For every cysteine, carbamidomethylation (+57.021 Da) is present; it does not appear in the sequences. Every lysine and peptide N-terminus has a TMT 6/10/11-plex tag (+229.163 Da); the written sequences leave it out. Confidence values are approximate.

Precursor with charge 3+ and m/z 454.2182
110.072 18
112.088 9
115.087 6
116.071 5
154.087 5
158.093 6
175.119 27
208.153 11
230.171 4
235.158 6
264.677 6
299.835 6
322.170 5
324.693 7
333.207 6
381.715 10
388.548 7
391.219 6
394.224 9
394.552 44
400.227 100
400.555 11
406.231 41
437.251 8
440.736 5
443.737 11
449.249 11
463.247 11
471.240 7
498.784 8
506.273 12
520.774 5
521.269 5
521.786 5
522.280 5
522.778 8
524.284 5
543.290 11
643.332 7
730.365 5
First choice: M(+15.99)RSHS(+79.97)YVR, more likely than not; else M(+15.99)RS(+79.97)HSYVR, less likely
Source protein: Disks large-associated protein 1 (Dlgap1, Q9D415)
Protein positions: 495-502
Measured neutral mass: 1359.633 Da
Peak labels for the first candidate: 110.07 immonium H, 112.09 immonium R-NH3, 158.09 y1-NH3, 175.12 y1, 230.17 intact tag, 322.17 y5-H3PO4^2, 437.25 y3, 443.74 y7-H3PO4^2, 506.27 y4-H3PO4, 643.33 y5-H3PO4, 730.37 y6-H3PO4

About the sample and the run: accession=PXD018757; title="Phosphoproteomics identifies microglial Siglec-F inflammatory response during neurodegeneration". The biological source of the sample is Mus musculus. Sample details: method: TMT labelled, phosphopeptide enrichment, LC-MS/MS. The proteins underwent trypsin digestion. The spectra were recorded with HCD fragmentation.